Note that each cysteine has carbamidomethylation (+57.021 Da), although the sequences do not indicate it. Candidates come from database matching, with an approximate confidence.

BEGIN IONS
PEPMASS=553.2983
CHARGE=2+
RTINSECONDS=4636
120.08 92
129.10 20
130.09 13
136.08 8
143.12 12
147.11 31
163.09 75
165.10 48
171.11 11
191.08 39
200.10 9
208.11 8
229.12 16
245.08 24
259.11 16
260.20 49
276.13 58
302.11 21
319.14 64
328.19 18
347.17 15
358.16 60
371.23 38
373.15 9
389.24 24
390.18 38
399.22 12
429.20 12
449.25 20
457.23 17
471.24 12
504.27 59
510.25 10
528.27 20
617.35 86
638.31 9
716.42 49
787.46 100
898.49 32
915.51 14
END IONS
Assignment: [Carbamyl]-FQAVLDELK
Est. probability: 0.99
Formula: C50H80N12O16; Theoretical neutral mass: 1104.5815 Da; Precursor error: +0.5 ppm; Bonds covered: 8 of 8; Protein's organism: Homo sapiens; Measured neutral mass: 1104.582 Da
Peak identities:
y1 +K 147.11
y2 +L 260.20
y3 +E 389.24
y4 +D 504.27
y5 +L 617.35
y6 +V 716.42
y7 +A 787.46
y8 +Q 915.51
b1 +[Carbamyl]-F 191.08
b2 +Q 319.14
b3 +A 390.18
y1-H2O 129.10
y1-NH3 130.09
y3-H2O 371.23
y8-NH3 898.49
y8-H2O(2+) 449.25
b2-NH3 302.11
b3-NH3 373.15
a1 163.09
internal-AV-CO 143.12
internal-AV 171.11
internal-QA 200.10
internal-LD 229.12
internal-DE 245.08
internal-VLD 328.19
internal-LDE 358.16
internal-AVLD 399.22
internal-VLDE 457.23
internal-LDEL 471.24
imm F 120.08

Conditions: The origin of the sample is Homo sapiens. Sample conditions: clinical group: histologically normal; time: adult; material: CD4+ T cells; extract: basic reversed-phase peptide fractionation; method: basic reversed-phase fractionation, LTQ Orbitrap Elite; fraction: 24. Protein cleavage by trypsin. Fragmented using HCD.